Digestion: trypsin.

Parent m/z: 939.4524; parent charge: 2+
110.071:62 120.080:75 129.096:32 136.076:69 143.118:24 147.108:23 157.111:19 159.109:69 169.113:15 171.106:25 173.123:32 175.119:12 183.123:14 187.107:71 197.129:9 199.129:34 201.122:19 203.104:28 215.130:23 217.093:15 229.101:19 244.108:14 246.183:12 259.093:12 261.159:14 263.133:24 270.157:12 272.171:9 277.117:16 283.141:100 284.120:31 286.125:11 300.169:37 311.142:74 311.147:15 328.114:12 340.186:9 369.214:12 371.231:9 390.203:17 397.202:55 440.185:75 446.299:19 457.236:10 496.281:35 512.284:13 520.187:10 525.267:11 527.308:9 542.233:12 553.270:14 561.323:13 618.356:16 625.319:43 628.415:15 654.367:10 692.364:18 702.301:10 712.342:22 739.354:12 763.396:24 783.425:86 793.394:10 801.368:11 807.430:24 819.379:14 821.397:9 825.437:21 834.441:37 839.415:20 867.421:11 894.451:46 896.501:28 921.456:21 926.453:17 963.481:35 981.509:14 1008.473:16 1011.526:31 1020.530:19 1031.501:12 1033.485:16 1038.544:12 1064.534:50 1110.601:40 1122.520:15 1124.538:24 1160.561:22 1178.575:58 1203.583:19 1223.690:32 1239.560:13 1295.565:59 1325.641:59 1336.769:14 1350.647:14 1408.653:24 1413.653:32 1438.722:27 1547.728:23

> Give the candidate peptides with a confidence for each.
YFELFNTEAAMDSIVK
Confidence in the match: 0.99

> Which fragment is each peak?
246.18: y2; 446.30: y4; 561.32: y5; 692.36: y6; 763.40: y7; 834.44: y8; 963.48: y9; 1064.53: y10; 1178.58: y11; 1325.64: y12; 1438.72: y13; 311.14: b2; 440.19: b3; 553.27: b4; 1160.56: y11-H2O; 283.14: a2; 390.20: internal FEL; 120.08: imm F; 136.08: imm Y

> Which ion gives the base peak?
The m/z 283.141 peak is a2, meaning the first 2 residues (YF), charge 1+, minus CO.